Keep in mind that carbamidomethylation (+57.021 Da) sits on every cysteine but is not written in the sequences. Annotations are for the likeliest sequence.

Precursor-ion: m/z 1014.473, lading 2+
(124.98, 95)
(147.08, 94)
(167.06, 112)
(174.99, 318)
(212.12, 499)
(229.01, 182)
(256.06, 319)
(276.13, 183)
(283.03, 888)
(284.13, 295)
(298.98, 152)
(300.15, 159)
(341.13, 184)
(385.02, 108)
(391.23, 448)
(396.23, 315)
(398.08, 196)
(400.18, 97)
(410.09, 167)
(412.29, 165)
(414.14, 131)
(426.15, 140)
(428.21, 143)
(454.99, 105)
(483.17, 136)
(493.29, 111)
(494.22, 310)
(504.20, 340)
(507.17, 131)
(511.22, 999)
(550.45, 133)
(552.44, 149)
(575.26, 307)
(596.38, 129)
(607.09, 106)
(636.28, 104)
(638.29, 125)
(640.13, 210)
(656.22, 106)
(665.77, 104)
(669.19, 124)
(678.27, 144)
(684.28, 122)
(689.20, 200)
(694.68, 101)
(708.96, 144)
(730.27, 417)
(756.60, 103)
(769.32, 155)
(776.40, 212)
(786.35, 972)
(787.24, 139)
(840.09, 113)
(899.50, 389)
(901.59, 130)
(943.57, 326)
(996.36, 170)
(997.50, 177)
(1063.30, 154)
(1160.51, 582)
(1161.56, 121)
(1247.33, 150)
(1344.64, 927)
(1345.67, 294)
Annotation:
| m/z | ion |
|---|---|
| 174.99 | y1 +R |
| 689.20 | y6 |
| 776.40 | y7 +S |
| 1160.51 | y11 |
| 1344.64 | y13 +PS |
| 730.27 | y14 2+ +N |
| 943.57 | y18 2+ |
| 426.15 | b4 |
| 483.17 | b5 +G |
| 684.28 | b7 +SN |
| 124.98 | b2-H2O |
| 212.12 | a3 |
| 656.22 | a7 |
| 1161.56 | y11 M+1 |
| 1345.67 | y13 M+1 |
Possible sequences:
* AAPWGSNPSPSAESTQAVDR [99%]
Modifications: none
Formula: C85H130N26O32
Intensity explained: 29%
Observed mass: 2026.931 Da
Order not fixed by the main ion series: P3-W4, P8-S9, P10-E13, T15-D19

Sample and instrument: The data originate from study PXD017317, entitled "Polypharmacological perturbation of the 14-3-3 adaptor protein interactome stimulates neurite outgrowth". The sample originates from Rattus norvegicus. The sample: material: cortical neuron lysate; time: 7 days in vitro; extract: GST-14-3-3 epsilon pull-down. Digestion was done with trypsin. The data come from Orbitrap Fusion. Fragment m/z values are accurate only to about 0.5.